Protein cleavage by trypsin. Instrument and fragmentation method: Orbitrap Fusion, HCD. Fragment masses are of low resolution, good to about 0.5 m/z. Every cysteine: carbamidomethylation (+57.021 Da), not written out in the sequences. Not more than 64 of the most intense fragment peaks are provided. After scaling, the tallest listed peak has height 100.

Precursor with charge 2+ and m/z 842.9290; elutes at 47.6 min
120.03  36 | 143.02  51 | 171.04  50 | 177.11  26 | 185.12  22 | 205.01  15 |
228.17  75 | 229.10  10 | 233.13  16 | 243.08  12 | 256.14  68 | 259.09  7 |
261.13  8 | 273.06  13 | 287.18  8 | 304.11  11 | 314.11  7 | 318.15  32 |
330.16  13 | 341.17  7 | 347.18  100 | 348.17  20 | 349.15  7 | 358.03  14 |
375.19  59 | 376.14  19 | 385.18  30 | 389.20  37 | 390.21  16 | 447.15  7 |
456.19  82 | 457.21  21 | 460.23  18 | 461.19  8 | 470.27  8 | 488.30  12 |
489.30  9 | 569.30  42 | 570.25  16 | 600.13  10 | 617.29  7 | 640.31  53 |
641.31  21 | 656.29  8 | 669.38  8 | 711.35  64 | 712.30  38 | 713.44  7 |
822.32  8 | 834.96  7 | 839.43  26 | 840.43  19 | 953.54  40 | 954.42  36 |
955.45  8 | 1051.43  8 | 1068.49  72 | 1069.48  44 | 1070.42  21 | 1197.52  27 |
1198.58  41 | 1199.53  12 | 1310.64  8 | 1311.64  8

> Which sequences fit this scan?
AVGFIEDNQAAIAEAR[+10.0083]
Reliability: 99%

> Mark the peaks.
347.18 (a4), 456.19 (y4), 228.17 (b3), 1068.49 (y10), 256.14 (y2), 711.35 (y7), 375.19 (b4), 640.31 (y6), 143.02 (a2), 171.04 (b2), 1069.48 (y10 isotope), 569.30 (y5), 953.54 (y9), 712.30 (y7 isotope), 120.03 (imm F), 385.18 (y3), 1197.52 (y11), 839.43 (y8), 185.12 (y1), 641.31 (y6 isotope), 457.21 (y4 isotope), 376.14 (b4 isotope), 460.23 (a5), 570.25 (y5 isotope), 488.30 (b5), 1310.64 (y12), 470.27 (b5-H2O), 1311.64 (y12 isotope), 1051.43 (y10-NH3), 656.29 (y12++), 822.32 (y8-NH3), 617.29 (b6)

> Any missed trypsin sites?
Zero missed sites.

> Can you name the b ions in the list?
b2, b3, b4, b5 and b6.